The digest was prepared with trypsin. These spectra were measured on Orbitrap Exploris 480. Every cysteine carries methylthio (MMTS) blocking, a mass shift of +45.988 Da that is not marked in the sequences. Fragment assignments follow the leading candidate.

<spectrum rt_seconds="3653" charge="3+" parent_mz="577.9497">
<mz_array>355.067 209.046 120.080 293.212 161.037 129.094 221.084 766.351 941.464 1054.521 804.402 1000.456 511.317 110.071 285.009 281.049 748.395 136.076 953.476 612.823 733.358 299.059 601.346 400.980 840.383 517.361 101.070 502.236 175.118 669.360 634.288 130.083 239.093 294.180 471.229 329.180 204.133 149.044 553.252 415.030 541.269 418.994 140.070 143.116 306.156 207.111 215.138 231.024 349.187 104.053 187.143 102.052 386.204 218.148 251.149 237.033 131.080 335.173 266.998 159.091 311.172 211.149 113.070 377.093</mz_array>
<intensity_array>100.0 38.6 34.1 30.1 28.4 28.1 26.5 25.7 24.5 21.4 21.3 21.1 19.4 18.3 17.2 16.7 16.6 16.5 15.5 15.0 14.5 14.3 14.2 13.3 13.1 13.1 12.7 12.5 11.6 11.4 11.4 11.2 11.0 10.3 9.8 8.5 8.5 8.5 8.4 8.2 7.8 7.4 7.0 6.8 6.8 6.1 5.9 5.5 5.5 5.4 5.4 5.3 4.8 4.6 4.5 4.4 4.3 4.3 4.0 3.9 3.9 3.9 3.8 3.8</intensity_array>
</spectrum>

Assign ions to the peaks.
204.13 → y2
335.17 → y3
634.29 → y6
733.36 → y7
804.40 → y8
941.46 → y9
471.23 → y9++
1054.52 → y10
612.82 → y12++
669.36 → y13++
748.40 → y15++
237.03 → b2
130.08 → y1-NH3
377.09 → b4-H2O
104.05 → M immonium
110.07 → H immonium

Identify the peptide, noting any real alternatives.
SCGTIGLLHAVANNMGK
Reliability: 0.99

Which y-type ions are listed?
y2, y3, y6, y7, y8, y9, y10, y12, y13 and y15.

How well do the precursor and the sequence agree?
The computed m/z is 577.9495; the error is therefore +0.4 ppm.

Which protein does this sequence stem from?
Ubiquitin carboxyl-terminal hydrolase (EOD39_4260, A0A444UJ34, Acipenser ruthenus), residues 74 to 90 (other genes whose proteins hold it: 1).